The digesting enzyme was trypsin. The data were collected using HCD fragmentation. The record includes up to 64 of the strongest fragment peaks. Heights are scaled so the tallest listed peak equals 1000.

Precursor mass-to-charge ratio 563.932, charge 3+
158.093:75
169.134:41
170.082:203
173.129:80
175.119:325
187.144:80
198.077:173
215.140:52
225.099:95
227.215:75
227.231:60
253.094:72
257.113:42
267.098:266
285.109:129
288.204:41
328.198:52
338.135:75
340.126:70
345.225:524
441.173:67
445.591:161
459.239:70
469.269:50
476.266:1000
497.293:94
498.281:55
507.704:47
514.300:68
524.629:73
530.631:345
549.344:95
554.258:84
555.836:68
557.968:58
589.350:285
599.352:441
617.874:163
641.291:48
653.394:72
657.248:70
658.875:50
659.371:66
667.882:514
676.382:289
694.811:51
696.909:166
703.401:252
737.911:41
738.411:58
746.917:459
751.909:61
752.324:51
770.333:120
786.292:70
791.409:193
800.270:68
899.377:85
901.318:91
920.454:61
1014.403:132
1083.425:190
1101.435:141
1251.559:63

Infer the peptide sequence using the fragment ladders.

For the precursor at m/z 563.932 in charge state 3+, the neutral mass is 1688.774 Da.

Reading the y ions from the C-terminus, with water plus a proton (19.018) as the start:
y1 175.119: +156.101 = R
y2 288.204: +113.085 = L/I
y3 345.225: +57.021 = G
y4 476.266: +131.041 = M
y5 589.350: +113.084 = L/I
y6 676.382: +87.032 = S
y7 791.409: +115.027 = D
y8 920.454: +129.045 = E
y ion 1251.559: +331.105 = unidentified residues
What remains between the final y ion and the whole peptide (MH+)? 438.22 = unidentified residues

Stepping through the b ions from the N-terminus, beginning from a proton (1.007):
b2 215.140: +214.133 = a gap that may be L/I + T (this step gives no order)
b ion 554.258: +339.118 = unidentified residues
b ion 641.291: +87.033 = S
b ion 770.333: +129.042 = E
b ion 899.377: +129.044 = E
b ion 1014.403: +115.026 = D
b ion 1101.435: +87.032 = S

Joining the ladders at b 215.140 and y 1251.559: 224.09 = a gap that may be H + S (this step gives no order)
Joining the ladders at b 554.258 and y 1251.559: 115.03 = D

These singly charged ions give only part of the sequence: [214.133][224.09]DSEEDSLMGLR. Any L could be I.

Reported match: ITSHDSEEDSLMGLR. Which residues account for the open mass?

214.133: IT, 214.132 by calculation
224.09: SH, 224.091 by calculation
The peptide's calculated mass is 1688.768 Da.

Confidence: 99%
Ion assignments:
175.12 → y(1) +R
288.20 → y(2) +L
345.23 → y(3) +G
476.27 → y(4) +M
589.35 → y(5) +L
676.38 → y(6) +S
791.41 → y(7) +D
920.45 → y(8) +E
1251.56 → y(11) +DSE
694.81 → y(12) 2+ +H
215.14 → b(2) +IT
554.26 → b(5) +SHD
641.29 → b(6) +S
770.33 → b(7) +E
899.38 → b(8) +E
1014.40 → b(9) +D
507.70 → b(9) 2+
1101.44 → b(10) +S
158.09 → y(1)-NH3
328.20 → y(3)-NH3
459.24 → y(4)-NH3
752.32 → b(7)-H2O
1083.43 → b(10)-H2O
187.14 → a(2)
225.10 → internal SH
253.09 → internal HD
340.13 → internal SHD
441.17 → internal TSHD